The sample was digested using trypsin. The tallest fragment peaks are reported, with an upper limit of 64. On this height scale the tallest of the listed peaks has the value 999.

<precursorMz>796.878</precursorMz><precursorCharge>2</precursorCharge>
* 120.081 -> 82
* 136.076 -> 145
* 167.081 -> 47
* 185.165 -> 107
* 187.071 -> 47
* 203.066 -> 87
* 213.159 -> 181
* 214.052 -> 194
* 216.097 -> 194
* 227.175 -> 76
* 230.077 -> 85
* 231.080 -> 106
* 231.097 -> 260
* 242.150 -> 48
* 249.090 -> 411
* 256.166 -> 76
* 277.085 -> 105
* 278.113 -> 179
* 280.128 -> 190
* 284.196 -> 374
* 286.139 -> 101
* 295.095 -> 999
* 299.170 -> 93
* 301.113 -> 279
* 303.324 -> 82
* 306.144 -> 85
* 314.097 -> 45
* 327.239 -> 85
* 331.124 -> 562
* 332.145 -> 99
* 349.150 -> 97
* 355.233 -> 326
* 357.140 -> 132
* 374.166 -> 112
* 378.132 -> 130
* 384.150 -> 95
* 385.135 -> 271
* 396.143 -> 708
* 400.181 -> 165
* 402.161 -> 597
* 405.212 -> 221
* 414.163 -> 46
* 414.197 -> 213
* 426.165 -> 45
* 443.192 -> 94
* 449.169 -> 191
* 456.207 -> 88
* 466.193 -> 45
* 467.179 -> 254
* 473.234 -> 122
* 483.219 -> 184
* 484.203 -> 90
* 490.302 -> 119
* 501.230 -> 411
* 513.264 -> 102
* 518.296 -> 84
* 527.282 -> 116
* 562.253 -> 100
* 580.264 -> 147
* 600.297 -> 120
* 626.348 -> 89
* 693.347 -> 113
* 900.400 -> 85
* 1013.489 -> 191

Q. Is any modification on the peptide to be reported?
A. Yes, this peptide carries oxidation on M14.

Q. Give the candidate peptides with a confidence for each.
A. TNDAVVDGQLLATM[Oxidation]E (99%)

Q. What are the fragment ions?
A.
m/z 187.071: int. DA
m/z 216.097: b2
m/z 227.175: int. LL
m/z 230.077: int. ND
m/z 231.080: int. TM[Oxidation]-H2O
m/z 231.097: y2-CH4SO
m/z 242.150: int. QL
m/z 249.090: int. TM[Oxidation]
m/z 277.085: y2-H2O
m/z 286.139: int. DAV
m/z 295.095: y2
m/z 299.170: int. GQL
m/z 301.113: int. NDA
m/z 314.097: b3-NH3
m/z 331.124: b3
m/z 332.145: y3-CH4SO
m/z 355.233: int. QLL
m/z 374.166: a4
m/z 378.132: y3-H2O
m/z 384.150: b4-H2O
m/z 385.135: b4-NH3
m/z 396.143: y3
m/z 400.181: int. NDAV
m/z 402.161: b4
m/z 414.197: int. DGQL
m/z 449.169: y4-H2O
m/z 467.179: y4
m/z 473.234: a5
m/z 483.219: b5-H2O
m/z 484.203: b5-NH3
m/z 501.230: b5
m/z 562.253: y5-H2O
m/z 580.264: y5
m/z 600.297: b6
m/z 693.347: y6
m/z 900.400: b9
m/z 1013.489: b10

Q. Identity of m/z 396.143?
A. The ion y3 gives the peak at m/z 396.143; it corresponds to the last 3 residues (TME), charge 1+.

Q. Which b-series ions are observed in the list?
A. b2, b3, b4, b5, b6, b9 and b10.

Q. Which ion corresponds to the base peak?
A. Peak m/z 295.095 -> y2: the last 2 residues (ME), charge 1+.